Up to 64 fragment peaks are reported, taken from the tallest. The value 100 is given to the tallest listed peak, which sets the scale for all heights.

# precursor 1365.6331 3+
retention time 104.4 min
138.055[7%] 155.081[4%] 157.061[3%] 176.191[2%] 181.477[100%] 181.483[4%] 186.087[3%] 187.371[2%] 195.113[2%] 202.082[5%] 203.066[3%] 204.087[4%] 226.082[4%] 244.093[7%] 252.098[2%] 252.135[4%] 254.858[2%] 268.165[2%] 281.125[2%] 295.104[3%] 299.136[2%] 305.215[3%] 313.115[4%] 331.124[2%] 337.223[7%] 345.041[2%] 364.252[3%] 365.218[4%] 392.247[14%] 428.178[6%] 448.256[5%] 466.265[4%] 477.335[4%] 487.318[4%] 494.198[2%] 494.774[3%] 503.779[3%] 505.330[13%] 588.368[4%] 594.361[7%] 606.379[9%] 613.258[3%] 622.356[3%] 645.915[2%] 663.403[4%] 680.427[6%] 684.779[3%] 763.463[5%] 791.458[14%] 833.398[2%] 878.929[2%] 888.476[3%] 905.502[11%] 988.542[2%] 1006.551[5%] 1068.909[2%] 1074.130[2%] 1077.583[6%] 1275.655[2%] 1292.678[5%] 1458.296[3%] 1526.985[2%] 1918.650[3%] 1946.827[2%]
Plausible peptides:
- [TMTpro]-SLTGQNTATNPPGLTGVGFSSSSSSSSSSSPSNENATSNS, 60%
Measured neutral mass: 4093.877 Da
What each peak is: 392.247 -> b1, 505.330 -> b2, 606.379 -> b3, 663.403 -> b4, 791.458 -> b5, 905.502 -> b6, 1006.551 -> b7, 1077.583 -> b8, 1292.678 -> b10, 202.082 -> y2-H2O, 203.066 -> y2-NH3, 487.318 -> b2-H2O, 588.368 -> b3-H2O, 888.476 -> b6-NH3, 988.542 -> b7-H2O, 1275.655 -> b10-NH3, 364.252 -> a1, 477.335 -> a2, 763.463 -> a5, 252.135 -> int(PPG), 268.165 -> int(PGL), 281.125 -> int(PSN-H2O), 299.136 -> int(PSN), 313.115 -> int(SNE-H2O), 331.124 -> int(SNE), 365.218 -> int(PPGL), 428.178 -> int(PSNE), 466.265 -> int(PPGLT), 613.258 -> int(PSNENA), 305.215 -> whole tag

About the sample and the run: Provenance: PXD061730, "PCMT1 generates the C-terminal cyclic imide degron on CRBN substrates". Organisms in this study: Homo sapiens and Mus musculus. The sample: run type: fraction series; material: hippocampus; tmt channels: wild type and Crbn knockout mice (4 each); fraction: 7. The proteins were cleaved with trypsin. Instrument: Orbitrap Eclipse (fragmentation by HCD).